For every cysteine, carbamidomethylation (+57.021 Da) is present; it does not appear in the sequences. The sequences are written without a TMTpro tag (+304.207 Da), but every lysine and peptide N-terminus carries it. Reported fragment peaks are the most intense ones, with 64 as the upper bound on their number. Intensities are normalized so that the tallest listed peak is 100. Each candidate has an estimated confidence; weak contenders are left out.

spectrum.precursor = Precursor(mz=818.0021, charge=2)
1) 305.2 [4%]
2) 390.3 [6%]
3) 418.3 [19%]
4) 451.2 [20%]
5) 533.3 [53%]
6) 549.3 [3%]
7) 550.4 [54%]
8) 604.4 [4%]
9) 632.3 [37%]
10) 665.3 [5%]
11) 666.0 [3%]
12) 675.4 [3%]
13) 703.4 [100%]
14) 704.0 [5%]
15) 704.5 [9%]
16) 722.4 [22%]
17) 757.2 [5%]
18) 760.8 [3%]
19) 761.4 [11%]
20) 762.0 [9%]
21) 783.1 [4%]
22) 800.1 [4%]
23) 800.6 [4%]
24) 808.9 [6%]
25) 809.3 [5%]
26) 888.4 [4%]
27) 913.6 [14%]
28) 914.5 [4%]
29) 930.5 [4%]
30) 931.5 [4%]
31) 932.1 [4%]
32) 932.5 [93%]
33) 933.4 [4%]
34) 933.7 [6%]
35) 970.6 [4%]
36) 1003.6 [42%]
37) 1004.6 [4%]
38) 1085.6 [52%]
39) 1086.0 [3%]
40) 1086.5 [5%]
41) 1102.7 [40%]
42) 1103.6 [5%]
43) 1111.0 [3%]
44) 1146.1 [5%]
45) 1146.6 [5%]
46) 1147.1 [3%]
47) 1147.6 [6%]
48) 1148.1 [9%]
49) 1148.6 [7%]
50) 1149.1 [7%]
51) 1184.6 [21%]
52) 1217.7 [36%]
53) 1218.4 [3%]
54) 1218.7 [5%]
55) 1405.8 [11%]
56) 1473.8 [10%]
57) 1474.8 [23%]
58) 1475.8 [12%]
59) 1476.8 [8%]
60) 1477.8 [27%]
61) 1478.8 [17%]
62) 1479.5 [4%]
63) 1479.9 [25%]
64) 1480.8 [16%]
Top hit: IDVAPIGDVK
Match confidence: secure, 99%
PTMs: only the fixed ones
Mass error: -0.2 ppm
Share of listed intensity explained: 67%
Backbone bonds with an ion: 8 of 9
Precursor neutral mass: 1633.990 Da
Residues whose order the peaks leave open: P5-I6
Interpreted peaks:
a1	390.3
b1 or y5++	418.3
y1	451.2
b2	533.3
y2	550.4
a3	604.4
b3	632.3
y3	665.3
a4	675.4
b4	703.4
y4	722.4
b6	913.6
y6	932.5
y6 M+1	933.4
b7	970.6
y7	1003.6
y7 M+1	1004.6
b8	1085.6
y8	1102.7
y8 M+1	1103.6
b9	1184.6
y9	1217.7

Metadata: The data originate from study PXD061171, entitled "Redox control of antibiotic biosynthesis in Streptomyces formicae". In terms of species, the sample is from Streptomyces formicae. Sample details: material: whole-cell biomass; medium: SFM agar; time: 5 days growth. Enzyme: trypsin. Recorded with CID fragmentation (instrument: Orbitrap Eclipse). The fragment scans are low resolution (about ±0.5 m/z).